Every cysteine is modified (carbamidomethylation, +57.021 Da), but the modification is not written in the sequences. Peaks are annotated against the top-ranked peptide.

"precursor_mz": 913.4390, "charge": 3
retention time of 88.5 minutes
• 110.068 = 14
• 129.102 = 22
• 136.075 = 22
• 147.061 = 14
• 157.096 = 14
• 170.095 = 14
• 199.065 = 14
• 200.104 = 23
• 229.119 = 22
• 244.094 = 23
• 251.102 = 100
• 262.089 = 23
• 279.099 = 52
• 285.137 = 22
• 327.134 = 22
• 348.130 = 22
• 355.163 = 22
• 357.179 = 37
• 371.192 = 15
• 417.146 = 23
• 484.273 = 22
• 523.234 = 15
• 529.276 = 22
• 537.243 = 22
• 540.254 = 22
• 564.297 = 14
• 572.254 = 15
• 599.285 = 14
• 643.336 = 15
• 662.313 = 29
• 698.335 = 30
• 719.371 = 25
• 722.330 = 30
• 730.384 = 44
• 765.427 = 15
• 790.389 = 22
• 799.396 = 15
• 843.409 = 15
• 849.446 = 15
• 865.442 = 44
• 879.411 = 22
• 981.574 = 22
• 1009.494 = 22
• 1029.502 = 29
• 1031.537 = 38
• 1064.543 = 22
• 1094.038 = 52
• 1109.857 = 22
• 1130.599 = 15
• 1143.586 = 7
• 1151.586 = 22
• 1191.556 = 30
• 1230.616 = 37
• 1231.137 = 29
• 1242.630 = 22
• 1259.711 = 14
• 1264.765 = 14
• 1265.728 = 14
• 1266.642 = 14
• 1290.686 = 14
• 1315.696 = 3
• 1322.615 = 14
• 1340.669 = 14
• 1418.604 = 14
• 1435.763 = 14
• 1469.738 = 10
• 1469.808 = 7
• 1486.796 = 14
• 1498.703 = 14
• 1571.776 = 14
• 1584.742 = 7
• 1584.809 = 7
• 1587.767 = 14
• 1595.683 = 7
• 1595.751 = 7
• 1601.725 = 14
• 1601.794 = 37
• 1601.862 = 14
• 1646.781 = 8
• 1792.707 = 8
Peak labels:
1031.537: y_8
1130.599: y_9 +V
1486.796: y_12 +VQE
1601.794: y_13 +D
865.442: y_14(2+) +Q
1094.038: y_18(2+)
1143.586: y_19(2+) +V
1230.616: y_21(2+) +SS
279.099: b_2 +DY
129.102: y_1-18
1242.630: y_10-17
1469.738: y_12-17
1584.809: y_13-17
251.102: a_2
357.179: LQD internal
371.192: LQE internal
136.075: immonium Y
Putative peptide: DYSSVESQLQDVQEVLQEETRQK [90%]
Modified residues: none
Chemical formula: C114H184N32O46
Calculated monoisotopic mass: 2737.3042 Da
Error: -3.3 ppm
Share of listed intensity explained: 32%
Neutral mass: 2737.295 Da

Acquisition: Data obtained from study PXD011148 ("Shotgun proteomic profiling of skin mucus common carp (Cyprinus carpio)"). Source species: Cyprinus carpio. Experimental condition: material: skin mucus; treatment: Ichthyophthirius multifiliis exposure by cohabitation; time: 9 days post-exposure; group: exposed 9 days. Digested with trypsin. The peptides were measured on TripleTOF 5600.